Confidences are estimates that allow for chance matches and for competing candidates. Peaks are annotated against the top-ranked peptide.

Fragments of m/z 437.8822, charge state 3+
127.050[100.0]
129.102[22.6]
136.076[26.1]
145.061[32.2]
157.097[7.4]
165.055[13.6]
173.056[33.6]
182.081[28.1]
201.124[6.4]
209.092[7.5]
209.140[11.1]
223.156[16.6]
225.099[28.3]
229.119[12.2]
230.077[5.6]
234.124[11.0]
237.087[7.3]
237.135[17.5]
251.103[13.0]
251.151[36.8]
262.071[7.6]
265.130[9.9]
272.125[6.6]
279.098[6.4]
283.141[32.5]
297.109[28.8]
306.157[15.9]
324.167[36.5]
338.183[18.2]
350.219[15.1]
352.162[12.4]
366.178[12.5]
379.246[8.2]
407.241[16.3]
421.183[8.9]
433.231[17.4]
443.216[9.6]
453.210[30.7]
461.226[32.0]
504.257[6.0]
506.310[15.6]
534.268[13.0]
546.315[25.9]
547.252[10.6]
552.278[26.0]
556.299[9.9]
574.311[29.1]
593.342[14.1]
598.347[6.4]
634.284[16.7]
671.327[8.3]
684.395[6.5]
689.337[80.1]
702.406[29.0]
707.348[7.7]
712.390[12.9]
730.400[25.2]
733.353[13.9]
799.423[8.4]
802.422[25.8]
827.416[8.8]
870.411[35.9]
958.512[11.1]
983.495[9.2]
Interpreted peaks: 182.081 [y1+] | 297.109 [y2+] | 547.252 [y4+] | 634.284 [y5+] | 733.353 [y6+] | 870.411 [y7+] | 983.495 [y8+] | 173.056 [b2+] | 230.077 [b3+] | 279.098 [y2-H2O+] | 145.061 [a2+] | 272.125 [DGV internal] | 306.157 [HVS-H2O internal] | 324.167 [HVS internal] | 338.183 [SHI internal] | 350.219 [VIH internal] | 366.178 [HID internal] | 407.241 [GVIH internal] | 453.210 [SHID internal] | 461.226 [HVSH internal] | 136.076 [imm(Y)]
Putative peptide: GDGVIHVSHIDY
Confidence in the match: 99%
Lower-ranked matches: -
Calculated mass: 1310.6255 Da | Mass error: -0.6 ppm | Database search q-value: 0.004 | Protein: Acetyl-CoA hydrolase (acer-1, Q18599) | Protein positions: 195-206 | Neutral mass: 1310.625 Da | Residues whose order the peaks leave open: G1-D2, H9-I10

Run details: The analysed material came from Caenorhabditis elegans. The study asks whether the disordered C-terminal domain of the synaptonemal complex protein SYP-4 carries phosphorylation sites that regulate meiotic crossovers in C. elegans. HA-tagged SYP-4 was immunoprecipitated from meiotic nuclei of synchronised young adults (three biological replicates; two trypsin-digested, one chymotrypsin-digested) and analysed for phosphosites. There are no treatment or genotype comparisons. Sample conditions: strain: syp-4::ha(ie29); gfp::cosa-1(meIs8); genotype: HA-tagged SYP-4, GFP-tagged COSA-1; material: meiotic nuclei from germline; time: young adult (48 hours after L1); medium: peptone-enriched nematode growth medium with E. coli OP50; treatment: bait: anti-HA antibody (SYP-4::HA); extract: anti-HA immunoprecipitation, in-gel digestion. Digestion of the proteins employed chymotrypsin.